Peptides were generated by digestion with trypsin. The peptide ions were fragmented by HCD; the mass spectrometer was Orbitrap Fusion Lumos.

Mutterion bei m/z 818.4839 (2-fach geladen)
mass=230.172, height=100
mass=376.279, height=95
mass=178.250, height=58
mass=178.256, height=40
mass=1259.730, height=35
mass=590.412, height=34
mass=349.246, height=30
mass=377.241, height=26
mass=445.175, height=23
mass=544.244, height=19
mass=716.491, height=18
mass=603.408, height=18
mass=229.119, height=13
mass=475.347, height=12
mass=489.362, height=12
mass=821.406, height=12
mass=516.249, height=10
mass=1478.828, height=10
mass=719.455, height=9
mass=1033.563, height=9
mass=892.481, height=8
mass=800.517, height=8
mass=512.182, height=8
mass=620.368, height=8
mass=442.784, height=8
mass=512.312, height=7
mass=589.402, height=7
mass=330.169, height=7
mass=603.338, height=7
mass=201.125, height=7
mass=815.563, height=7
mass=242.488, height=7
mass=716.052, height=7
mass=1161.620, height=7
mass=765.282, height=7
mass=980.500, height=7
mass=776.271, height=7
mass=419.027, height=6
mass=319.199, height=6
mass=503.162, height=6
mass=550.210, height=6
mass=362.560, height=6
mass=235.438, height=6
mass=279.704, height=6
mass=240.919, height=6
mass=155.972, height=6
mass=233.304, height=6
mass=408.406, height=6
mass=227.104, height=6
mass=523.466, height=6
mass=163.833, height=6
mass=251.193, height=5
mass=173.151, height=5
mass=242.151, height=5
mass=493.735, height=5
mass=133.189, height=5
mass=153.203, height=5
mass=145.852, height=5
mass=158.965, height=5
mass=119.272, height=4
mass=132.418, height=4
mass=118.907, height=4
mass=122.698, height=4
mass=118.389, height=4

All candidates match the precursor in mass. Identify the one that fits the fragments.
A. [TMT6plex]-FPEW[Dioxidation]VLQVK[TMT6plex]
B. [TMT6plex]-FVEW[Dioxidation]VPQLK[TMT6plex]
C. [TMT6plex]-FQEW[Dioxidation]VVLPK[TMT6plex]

Choose A, [TMT6plex]-FPEW[Dioxidation]VLQVK[TMT6plex]. Match counts for b and y ions: 11 for A, 4 for B and 3 for C.

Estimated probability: 90%
Ions assigned: intact tag 230.172, y1 376.279, y8 1259.730, a1 349.246, b1 377.241, int(PEW[Dioxidation]) 445.175, int(PEW[Dioxidation]V) 544.244, y4 716.491, y3 603.408, y2 475.347, b4 821.406, b6 1033.563, b3 603.338, y5 815.563, b7 1161.620